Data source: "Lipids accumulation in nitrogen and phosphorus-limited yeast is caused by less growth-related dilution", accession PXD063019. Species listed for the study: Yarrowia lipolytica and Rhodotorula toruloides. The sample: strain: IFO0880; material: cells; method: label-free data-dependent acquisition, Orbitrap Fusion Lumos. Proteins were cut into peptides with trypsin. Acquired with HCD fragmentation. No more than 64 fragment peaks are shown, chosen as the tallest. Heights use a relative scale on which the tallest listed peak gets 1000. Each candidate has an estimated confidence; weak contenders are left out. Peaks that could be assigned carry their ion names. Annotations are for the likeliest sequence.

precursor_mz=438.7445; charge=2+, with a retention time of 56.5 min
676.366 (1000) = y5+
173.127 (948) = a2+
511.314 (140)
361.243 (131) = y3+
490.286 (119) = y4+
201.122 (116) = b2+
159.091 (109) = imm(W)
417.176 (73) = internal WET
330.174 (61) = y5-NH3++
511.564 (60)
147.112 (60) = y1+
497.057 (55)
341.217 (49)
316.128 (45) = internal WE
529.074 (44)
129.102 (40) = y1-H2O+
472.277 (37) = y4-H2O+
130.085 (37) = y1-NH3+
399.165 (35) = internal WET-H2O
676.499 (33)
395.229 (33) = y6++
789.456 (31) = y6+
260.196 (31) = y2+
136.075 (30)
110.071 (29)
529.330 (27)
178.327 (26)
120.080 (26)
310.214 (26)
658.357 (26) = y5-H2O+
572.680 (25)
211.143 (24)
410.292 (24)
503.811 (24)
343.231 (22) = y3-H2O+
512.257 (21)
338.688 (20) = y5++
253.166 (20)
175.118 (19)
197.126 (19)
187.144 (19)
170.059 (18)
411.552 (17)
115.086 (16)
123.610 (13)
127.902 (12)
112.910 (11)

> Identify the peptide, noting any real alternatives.
1. SLWETLK, 99%

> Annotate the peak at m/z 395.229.
m/z 395.229, ion y6++, the last 6 residues (LWETLK), charge 2+.

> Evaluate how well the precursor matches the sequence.
Using the theoretical m/z of 438.7449, one obtains an error of -0.9 ppm.